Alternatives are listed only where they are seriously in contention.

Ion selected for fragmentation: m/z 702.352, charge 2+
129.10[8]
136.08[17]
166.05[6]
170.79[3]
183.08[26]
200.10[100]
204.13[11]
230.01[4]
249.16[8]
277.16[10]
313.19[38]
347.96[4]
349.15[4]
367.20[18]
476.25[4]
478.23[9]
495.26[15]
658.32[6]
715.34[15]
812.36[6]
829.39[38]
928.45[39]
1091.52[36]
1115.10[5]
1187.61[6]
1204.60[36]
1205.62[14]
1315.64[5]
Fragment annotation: 204.13 is y2 +GK | 367.20 is y3 +Y | 495.26 is y4 +Q | 658.32 is y5 +Y | 715.34 is y6 +G | 829.39 is y7 +N | 928.45 is y8 +V | 1091.52 is y9 +Y | 1204.60 is y10 +L | 200.10 is b2 +AQ | 313.19 is b3 +L | 476.25 is b4 +Y | 129.10 is y1-H2O | 478.23 is y4-NH3 | 812.36 is y7-NH3 | 1315.64 is y11-NH3 | 183.08 is b2-NH3 | 249.16 is int. LY-CO | 277.16 is int. LY | 349.15 is int. GYQ | 136.08 is Imm-Y
Sequences that fit: {"AQLYVNGYQYGK": 0.99}
PTMs: none
Bond coverage: 9 of 11
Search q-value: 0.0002
Taxon: Aspergillus oryzae
Neutral mass: 1402.689 Da
Order taken from the database: A1-Q2, G11-K12

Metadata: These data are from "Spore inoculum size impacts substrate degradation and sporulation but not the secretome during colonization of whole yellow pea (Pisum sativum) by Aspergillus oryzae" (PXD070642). Organisms in this study: Lathyrus oleraceus and Aspergillus oryzae RIB40. Digested with trypsin. Source instrument: Orbitrap Exploris 480.